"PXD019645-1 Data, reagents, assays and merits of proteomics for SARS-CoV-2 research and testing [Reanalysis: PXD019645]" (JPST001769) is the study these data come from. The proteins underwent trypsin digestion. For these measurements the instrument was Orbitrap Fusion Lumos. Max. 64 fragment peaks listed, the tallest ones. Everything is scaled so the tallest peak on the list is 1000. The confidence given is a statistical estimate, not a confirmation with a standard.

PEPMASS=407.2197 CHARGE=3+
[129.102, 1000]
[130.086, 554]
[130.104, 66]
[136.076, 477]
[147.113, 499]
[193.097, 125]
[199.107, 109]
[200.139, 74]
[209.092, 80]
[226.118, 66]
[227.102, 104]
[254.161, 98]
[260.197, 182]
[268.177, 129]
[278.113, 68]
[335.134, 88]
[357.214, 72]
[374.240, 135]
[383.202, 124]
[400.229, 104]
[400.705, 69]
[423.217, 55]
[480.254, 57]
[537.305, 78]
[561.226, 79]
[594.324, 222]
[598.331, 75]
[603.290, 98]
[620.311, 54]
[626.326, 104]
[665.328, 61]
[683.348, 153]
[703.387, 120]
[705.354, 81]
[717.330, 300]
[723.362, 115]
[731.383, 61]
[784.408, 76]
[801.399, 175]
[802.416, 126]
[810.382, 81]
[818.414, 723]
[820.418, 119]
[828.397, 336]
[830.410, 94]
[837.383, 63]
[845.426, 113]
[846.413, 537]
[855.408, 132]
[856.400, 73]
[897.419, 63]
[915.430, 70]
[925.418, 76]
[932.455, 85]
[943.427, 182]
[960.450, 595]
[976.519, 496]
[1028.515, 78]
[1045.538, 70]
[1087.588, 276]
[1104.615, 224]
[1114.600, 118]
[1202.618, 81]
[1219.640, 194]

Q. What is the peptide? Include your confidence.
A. {"DKRPEGYNLK": 0.99}

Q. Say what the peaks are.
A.
- y1 +K, 147.113
- y2 +L, 260.197
- y3 +N, 374.240
- y4 +Y, 537.305
- y5 +G, 594.324
- y6 +E, 723.362
- y7 +P, 820.418
- y8 +R, 976.519
- y9 +K, 1104.615
- b3 +DKR, 400.229
- b5 +PE, 626.326
- b6 +G, 683.348
- b7 +Y, 846.413
- b8 +N, 960.450
- y1-H2O, 129.102
- y1-NH3, 130.086
- y3-NH3, 357.214
- y6-H2O, 705.354
- y7-H2O, 802.416
- y9-NH3, 1087.588
- b2-H2O, 226.118
- b2-NH3, 227.102
- b3-NH3, 383.202
- b4-NH3, 480.254
- b7-H2O, 828.397
- b8-NH3, 943.427
- a5, 598.331
- a7, 818.414
- a8, 932.455
- parent, 1219.640
- internal-RP, 254.161
- internal-YN, 278.113
- internal-GYN, 335.134
- internal-PEGYN, 561.226
- imm(Y), 136.076
- y1-H2O+i, 130.104

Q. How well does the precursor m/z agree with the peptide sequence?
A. Error in ppm: +1.3 (calculated m/z 407.2192).